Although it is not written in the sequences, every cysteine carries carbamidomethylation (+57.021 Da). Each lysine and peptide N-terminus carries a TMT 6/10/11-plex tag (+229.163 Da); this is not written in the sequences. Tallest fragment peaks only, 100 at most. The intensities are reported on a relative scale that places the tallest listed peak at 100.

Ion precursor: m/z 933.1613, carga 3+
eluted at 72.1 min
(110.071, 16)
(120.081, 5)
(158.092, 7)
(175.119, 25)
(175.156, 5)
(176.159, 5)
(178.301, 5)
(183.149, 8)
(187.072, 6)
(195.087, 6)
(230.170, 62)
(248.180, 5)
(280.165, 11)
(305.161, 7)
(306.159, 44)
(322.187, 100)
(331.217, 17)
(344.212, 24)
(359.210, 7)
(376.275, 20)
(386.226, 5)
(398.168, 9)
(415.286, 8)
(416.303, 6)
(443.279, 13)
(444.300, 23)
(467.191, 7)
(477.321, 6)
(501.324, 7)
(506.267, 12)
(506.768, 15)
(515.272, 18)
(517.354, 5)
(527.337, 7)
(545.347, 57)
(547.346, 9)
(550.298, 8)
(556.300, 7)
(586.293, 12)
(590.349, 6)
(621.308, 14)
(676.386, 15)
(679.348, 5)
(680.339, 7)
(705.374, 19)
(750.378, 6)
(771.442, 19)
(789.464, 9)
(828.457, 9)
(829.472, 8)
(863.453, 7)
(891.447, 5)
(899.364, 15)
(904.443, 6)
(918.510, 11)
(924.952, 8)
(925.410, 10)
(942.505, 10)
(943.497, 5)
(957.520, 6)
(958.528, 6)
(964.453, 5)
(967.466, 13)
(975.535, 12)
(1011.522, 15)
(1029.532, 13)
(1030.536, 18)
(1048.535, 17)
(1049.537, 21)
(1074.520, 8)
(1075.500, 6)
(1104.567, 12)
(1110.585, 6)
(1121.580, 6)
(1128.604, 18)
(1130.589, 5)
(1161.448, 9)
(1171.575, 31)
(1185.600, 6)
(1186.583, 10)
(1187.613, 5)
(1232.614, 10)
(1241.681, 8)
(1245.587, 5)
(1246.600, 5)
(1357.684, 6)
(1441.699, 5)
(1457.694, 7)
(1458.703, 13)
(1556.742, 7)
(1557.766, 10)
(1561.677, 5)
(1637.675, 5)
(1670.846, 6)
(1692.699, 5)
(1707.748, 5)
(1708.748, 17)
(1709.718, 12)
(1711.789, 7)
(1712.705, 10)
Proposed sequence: TLTPEGNSVIVGNTHGQLAEIDFR
Probability correct: 0.99
Other contenders: n/a
PTMs: only the fixed ones; Formula: C119[13C]4H198N33[15N]O40; Precursor error: +0.4 ppm; Intensity explained: 45%; Protein match: WD repeat-containing protein 74 (Wdr74, Q8VCG3); Residues the ladder does not order: P4-E5, G12-T14, G16-Q17, I21-D22
Fragment matches:
322.187	y2
230.170	cleaved tag
545.347	b3
175.119	y1
444.300	b2
1049.537	y9 13C
771.442	b5
1128.604	b9
1030.536	y9-H2O
1048.535	y9
331.217	b1
110.071	Imm-H
1011.522	b8-H2O
1029.532	b8
942.505	b7
398.168	internal-PEGN
828.457	b6
1241.681	b10
550.298	y4
863.453	y7
158.092	y1-NH3
305.161	y2-NH3
527.337	b3-H2O
1457.694	y13
1110.585	b9-H2O
1185.600	y10
750.378	y6
416.303	a2
679.348	y5
120.081	Imm-F
517.354	a3

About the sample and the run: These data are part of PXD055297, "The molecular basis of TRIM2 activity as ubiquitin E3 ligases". Species in the dataset: Homo sapiens and Mus musculus. Sample conditions: method: TMT isobaric labelling, high pH reversed-phase fractionation, nanoLC-MS/MS DDA; fraction: fraction 11. The proteins underwent trypsin digestion. Fragmentation used: HCD.